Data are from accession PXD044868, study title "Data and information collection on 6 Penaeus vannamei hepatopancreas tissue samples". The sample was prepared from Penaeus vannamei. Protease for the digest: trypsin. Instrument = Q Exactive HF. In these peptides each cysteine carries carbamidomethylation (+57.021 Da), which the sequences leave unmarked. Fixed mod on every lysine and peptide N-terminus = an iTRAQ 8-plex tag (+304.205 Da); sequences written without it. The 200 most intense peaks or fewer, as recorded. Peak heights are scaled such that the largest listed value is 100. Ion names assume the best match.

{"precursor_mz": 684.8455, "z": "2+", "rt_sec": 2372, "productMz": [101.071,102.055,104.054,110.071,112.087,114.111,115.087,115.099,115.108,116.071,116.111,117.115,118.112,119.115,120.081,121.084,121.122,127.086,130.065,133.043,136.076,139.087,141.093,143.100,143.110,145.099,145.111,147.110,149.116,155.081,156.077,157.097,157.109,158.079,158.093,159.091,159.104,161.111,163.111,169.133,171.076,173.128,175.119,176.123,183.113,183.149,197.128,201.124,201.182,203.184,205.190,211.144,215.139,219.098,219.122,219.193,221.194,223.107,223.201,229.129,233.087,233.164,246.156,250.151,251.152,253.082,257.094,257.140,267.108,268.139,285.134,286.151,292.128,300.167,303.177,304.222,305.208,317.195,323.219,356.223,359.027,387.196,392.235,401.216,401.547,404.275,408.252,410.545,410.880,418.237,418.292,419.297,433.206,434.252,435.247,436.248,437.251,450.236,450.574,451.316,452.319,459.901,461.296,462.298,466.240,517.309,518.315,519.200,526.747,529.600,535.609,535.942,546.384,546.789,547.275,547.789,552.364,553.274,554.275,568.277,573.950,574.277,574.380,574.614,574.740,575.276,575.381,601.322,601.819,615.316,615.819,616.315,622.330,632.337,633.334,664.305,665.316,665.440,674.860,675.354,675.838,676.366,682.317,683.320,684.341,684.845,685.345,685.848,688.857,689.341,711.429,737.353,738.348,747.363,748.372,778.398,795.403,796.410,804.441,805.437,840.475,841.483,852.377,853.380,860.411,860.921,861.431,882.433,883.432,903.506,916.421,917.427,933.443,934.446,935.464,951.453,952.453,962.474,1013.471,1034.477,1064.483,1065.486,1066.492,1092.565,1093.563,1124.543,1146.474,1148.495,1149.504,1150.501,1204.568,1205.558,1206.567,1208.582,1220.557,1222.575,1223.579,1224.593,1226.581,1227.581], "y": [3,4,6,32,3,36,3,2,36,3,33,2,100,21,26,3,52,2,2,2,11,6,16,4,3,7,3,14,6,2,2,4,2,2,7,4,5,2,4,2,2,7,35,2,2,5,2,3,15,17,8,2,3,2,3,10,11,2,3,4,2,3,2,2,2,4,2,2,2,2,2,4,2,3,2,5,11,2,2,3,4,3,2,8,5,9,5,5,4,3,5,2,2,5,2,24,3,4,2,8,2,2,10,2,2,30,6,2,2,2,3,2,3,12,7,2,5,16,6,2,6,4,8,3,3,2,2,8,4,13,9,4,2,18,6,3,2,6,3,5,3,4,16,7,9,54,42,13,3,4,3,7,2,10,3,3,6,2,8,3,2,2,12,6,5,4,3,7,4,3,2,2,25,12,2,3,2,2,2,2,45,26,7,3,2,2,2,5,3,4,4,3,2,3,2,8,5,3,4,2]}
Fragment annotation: 175.119 is y1, 246.156 is y2, 317.195 is y3, 418.237 is y4, 517.309 is y5, 632.337 is y6, 747.363 is y7, 933.443 is y8, 436.248 is b1, 622.330 is b2, 737.353 is b3, 852.377 is b4, 951.453 is b5, 157.109 is y1-H2O, 158.093 is y1-NH3, 229.129 is y2-NH3, 300.167 is y3-NH3, 401.216 is y4-NH3, 250.151 is y5-H2O²⁺, 615.316 is y6-NH3, 916.421 is y8-NH3, 408.252 is a1, 675.838 is p-H2O²⁺, 684.845 is p²⁺, 104.054 is Imm-M, 112.087 is Imm-R-NH3, 159.091 is Imm-W, 114.111 is reporter, 115.108 is reporter, 116.111 is reporter, 117.115 is reporter, 118.112 is reporter, 119.115 is reporter, 121.122 is reporter, 176.123 is y1 13C, 437.251 is b1 13C, 518.315 is y5 13C, 616.315 is y6-NH3 13C, 685.345 is p²⁺ 13C, 685.848 is p²⁺ 13C2, 748.372 is y7 13C, 853.380 is b4 13C, 917.427 is y8-NH3 13C, 934.446 is y8 13C, 952.453 is b5 13C
Matches:
1) MWDDVTAAR 99%
Modifications: only the fixed ones
Formula: C52[13C]7H93N16[15N]O18S
Calculated mass: 1367.6810 Da
Precursor error: -3.4 ppm
Bonds covered: 8 of 8
Source protein: Adenosine deaminase (C7M84_016424, A0A3R7LX68)
Location: 114-122
Observed mass: 1367.676 Da
Stretches of unproven order: none